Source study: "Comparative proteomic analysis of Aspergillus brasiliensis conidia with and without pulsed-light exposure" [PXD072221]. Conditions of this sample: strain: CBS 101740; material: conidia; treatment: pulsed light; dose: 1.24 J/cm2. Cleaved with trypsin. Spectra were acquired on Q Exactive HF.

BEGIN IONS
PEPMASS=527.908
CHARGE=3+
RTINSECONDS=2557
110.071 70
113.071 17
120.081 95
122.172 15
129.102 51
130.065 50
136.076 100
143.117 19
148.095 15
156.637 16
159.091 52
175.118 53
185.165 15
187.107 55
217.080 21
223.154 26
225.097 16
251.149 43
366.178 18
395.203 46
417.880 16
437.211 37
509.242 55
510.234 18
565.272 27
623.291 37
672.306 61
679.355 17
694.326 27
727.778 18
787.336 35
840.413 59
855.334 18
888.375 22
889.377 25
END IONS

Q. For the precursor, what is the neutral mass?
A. Subtract 1.00728 from the m/z and multiply the result by 3: 1580.702 Da.

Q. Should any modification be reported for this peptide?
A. None to report.

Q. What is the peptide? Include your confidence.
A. HLDAWATDYNGYR
ID confidence: 0.99
Other possibilities: none close

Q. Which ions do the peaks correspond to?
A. {"136.076": "Imm-Y", "110.071": "Imm-H", "672.306": "y5", "509.242": "y4", "175.118": "y1", "159.091": "Imm-W", "395.203": "y3", "251.149": "b2", "437.211": "b4", "623.291": "b5", "787.336": "y6", "694.326": "b6", "223.154": "a2", "888.375": "y7", "217.080": "int(TD)", "366.178": "b3"}

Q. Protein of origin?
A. Jacalin-type lectin domain-containing protein (ASPBRDRAFT_59581, A0A1L9U538), residues 31 to 43.

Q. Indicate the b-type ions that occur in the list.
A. b2, b3, b4, b5 and b6.

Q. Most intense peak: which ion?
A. Peak at m/z 136.076, assigned Imm-Y: the immonium ion of tyrosine.

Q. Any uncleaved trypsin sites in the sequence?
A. Zero missed sites.